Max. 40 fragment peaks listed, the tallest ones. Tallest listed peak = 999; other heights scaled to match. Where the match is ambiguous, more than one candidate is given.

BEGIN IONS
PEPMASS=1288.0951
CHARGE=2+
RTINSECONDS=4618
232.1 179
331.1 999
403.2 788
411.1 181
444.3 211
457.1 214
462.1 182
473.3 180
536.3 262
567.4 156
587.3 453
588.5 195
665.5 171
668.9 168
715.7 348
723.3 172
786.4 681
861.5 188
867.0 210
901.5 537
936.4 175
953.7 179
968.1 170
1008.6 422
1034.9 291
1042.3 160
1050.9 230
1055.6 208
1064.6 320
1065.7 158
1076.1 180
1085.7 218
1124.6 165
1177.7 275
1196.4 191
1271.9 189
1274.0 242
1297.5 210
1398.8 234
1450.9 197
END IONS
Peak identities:
ion	m/z
b2	232.1
b3	331.1
y3	403.2
b4	444.3
y5	587.3
y6	715.7
y7	786.4
b7	861.5
y8	901.5
y9	1064.6
y9 iso1	1065.7
y10	1177.7
b11	1297.5
b12	1398.8
y13	1450.9
Match: C[Carbamidomethyl]AVIEQC[Carbamidomethyl]TYDGTIYDAQAIVER
Probability correct: 99%
Modified residues: carbamidomethylation on C1 and carbamidomethylation on C7
Calculated mass: 2574.1730 Da
Cleavages seen: 13 of 21

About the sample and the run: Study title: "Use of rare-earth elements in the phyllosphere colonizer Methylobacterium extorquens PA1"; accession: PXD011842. Organism(s): Methylorubrum extorquens PA1. Protease for the digest: trypsin. Instrument: Orbitrap Fusion, HCD. Fragments were measured at unit resolution, so match them within 0.5 m/z.